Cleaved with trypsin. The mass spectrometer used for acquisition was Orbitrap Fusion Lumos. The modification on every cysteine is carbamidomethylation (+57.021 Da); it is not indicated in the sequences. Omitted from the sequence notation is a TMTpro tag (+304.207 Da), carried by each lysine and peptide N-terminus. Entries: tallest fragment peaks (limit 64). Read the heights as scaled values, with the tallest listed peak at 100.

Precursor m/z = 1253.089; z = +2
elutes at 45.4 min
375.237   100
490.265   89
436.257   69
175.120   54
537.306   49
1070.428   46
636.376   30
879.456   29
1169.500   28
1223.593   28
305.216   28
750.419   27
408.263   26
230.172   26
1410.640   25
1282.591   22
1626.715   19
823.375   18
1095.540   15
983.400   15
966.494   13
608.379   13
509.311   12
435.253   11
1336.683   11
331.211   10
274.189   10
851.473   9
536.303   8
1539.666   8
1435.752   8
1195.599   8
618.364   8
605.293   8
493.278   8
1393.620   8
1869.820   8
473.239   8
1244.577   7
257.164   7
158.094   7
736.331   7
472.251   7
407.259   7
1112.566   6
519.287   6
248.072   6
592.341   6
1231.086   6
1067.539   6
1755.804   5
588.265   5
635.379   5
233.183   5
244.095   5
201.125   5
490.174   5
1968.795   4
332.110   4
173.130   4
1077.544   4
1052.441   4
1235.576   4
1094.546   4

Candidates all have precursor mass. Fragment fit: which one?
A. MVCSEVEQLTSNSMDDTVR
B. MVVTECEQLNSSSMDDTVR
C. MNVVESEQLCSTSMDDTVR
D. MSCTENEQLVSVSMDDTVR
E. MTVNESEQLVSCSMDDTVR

The peptide is MTVNESEQLVSCSMDDTVR (E).

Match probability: 99%
Assignments: 375.237 -> y(3) | 490.265 -> y(4) | 436.257 -> b(1) | 175.120 -> y(1) | 537.306 -> b(2) | 1070.428 -> y(9) | 636.376 -> b(3) | 879.456 -> b(5) | 1169.500 -> y(10) | 1223.593 -> b(8) | 305.216 -> intact tag | 750.419 -> b(4) | 408.263 -> a(1) | 1410.640 -> y(12) | 1282.591 -> y(11) | 1626.715 -> y(14) | 823.375 -> y(7) | 1095.540 -> b(7) | 983.400 -> y(8) | 966.494 -> b(6) | 608.379 -> a(3) | 509.311 -> a(2) | 1336.683 -> b(9) | 274.189 -> y(2) | 1435.752 -> b(10) | 1195.599 -> a(8) | 618.364 -> b(3)-H2O | 605.293 -> y(5) | 1393.620 -> y(12)-NH3 | 1869.820 -> y(16) | 473.239 -> y(4)-NH3 | 1244.577 -> prec-NH3^2 | 257.164 -> y(2)-NH3 | 158.094 -> y(1)-NH3 | 736.331 -> y(6) | 472.251 -> y(4)-H2O | 519.287 -> b(2)-H2O | 248.072 -> internal-SC | 1067.539 -> a(7) | 588.265 -> y(5)-NH3 | 244.095 -> internal-NE | 201.125 -> internal-TV | 332.110 -> internal-DDT | 173.130 -> internal-TV-CO